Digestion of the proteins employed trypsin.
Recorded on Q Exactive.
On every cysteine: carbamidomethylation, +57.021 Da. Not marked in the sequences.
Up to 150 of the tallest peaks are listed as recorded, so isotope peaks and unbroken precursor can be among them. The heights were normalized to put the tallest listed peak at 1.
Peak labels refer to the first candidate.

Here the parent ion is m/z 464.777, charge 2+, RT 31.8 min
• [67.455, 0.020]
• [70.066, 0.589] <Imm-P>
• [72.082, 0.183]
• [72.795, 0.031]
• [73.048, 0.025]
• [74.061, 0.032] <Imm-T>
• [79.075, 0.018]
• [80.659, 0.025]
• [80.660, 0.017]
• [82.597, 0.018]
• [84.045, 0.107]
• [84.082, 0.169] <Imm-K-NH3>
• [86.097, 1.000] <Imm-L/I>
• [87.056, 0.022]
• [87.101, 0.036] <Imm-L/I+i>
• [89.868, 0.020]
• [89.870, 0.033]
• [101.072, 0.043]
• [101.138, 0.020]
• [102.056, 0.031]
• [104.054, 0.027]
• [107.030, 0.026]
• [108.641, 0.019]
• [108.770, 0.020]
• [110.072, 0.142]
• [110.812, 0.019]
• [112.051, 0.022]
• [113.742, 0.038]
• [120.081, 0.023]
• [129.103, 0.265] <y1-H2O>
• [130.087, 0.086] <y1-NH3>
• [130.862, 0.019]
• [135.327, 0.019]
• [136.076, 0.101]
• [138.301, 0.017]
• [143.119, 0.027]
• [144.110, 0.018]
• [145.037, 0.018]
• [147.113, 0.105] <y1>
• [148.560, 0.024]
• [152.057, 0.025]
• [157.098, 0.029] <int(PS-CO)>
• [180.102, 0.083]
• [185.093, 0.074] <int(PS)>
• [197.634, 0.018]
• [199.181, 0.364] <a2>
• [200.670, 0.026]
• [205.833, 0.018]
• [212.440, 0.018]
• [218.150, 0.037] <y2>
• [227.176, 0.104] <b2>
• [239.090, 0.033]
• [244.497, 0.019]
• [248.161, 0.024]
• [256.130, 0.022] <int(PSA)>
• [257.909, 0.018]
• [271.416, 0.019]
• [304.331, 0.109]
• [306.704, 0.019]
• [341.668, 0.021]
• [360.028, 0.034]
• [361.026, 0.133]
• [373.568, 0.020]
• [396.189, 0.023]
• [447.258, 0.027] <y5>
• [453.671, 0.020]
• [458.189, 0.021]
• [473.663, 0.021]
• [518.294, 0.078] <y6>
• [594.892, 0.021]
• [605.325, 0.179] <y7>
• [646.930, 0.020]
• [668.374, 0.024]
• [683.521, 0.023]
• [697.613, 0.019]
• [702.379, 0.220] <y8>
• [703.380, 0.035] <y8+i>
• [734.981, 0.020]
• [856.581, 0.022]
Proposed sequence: IIPSATGAAK [high]
Molecular formula: C41H73N11O13
Calculated mass: 927.5389 Da
Explained intensity: 63%
Backbone bonds with an ion: 6 of 9
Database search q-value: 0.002
Neutral mass: 927.539 Da
Peptide ends: one end was not made by the enzyme